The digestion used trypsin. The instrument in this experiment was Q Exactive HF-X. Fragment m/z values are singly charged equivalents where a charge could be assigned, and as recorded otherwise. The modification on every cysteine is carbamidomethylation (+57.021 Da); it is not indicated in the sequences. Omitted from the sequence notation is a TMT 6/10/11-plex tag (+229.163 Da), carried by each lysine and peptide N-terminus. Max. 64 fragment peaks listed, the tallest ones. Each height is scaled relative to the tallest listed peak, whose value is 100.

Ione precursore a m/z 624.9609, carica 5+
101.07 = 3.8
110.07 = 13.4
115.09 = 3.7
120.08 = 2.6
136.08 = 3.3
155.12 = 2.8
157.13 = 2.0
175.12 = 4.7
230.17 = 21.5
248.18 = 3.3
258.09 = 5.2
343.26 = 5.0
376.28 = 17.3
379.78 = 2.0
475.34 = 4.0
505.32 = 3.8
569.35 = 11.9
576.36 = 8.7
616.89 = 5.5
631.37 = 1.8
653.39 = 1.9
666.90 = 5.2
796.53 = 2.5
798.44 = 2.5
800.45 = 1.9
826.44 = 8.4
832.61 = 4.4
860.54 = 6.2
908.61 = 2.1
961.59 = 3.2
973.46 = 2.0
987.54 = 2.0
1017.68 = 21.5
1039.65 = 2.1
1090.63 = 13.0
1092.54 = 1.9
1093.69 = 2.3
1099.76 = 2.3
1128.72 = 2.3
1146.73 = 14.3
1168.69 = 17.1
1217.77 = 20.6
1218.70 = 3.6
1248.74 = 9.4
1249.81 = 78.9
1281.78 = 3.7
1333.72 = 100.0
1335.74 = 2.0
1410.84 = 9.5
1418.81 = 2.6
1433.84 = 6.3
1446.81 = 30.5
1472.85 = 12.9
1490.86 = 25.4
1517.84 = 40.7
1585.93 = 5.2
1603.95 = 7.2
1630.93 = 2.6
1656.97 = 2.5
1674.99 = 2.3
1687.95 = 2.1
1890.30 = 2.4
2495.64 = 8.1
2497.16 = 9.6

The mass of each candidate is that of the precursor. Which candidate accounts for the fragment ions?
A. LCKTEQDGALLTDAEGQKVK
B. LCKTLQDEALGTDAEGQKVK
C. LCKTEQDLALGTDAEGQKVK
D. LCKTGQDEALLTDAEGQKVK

C
How many b and y ions match? 15 for A, 18 for B, 21 for C and 12 for D.

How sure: 0.99
Annotated peaks: {"y1": 376.28, "y2": 475.34, "y3": 832.61, "y5": 1017.68, "y6": 1146.73, "y7": 1217.77, "y8(2+)": 666.90, "y9": 1433.84, "y10": 1490.86, "y11": 1603.95, "y12": 1674.99, "b1": 343.26, "b3": 860.54, "b4": 961.59, "b5": 1090.63, "b6": 1218.70, "b7": 1333.72, "b8": 1446.81, "b9": 1517.84, "b10": 1630.93, "b11": 1687.95, "y6-H2O": 1128.72, "y10-H2O": 1472.85, "y11-H2O": 1585.93, "y12-H2O": 1656.97, "a8": 1418.81, "imm(Q)": 101.07, "tag ion": 230.17}